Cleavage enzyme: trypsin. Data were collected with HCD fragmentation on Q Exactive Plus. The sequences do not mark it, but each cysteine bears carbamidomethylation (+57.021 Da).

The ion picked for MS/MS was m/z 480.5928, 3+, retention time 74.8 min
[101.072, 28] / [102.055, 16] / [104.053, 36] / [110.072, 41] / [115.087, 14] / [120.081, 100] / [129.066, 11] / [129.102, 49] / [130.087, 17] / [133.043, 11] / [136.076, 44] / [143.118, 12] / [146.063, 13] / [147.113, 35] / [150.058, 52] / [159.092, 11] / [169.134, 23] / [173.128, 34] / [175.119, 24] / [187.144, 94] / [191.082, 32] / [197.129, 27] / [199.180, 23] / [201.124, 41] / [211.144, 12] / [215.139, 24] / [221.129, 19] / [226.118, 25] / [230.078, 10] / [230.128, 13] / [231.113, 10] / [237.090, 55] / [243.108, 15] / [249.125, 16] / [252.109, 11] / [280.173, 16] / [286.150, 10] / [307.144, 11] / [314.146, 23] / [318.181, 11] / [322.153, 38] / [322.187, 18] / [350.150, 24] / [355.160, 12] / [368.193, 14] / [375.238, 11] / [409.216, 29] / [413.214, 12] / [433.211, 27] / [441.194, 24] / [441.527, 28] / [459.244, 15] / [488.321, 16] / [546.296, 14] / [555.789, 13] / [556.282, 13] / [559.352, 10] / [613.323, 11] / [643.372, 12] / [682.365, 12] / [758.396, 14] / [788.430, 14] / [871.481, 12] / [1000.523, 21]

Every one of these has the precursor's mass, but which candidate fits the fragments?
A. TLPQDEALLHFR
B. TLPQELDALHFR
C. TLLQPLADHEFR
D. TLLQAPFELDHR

Pick B, TLPQELDALHFR. Matches (b and y ions) = 7 for A, 10 for B, 5 for C and 3 for D.

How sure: 99%
Fragment annotation: 120.081 is imm(F), 187.144 is a(2), 110.072 is imm(H), 409.216 is y(10)(3+), 101.072 is imm(Q), 197.129 is b(2)-H2O, 215.139 is b(2), 175.119 is y(1), 1000.523 is y(8), 322.187 is y(2), 102.055 is imm(E), 459.244 is y(3), 758.396 is y(6), 230.128 is y(3)(2+), 555.789 is y(9)-H2O(2+), 556.282 is y(9)-NH3(2+), 355.160 is int(PQE), 643.372 is y(5), 871.481 is y(7), 613.323 is y(10)(2+)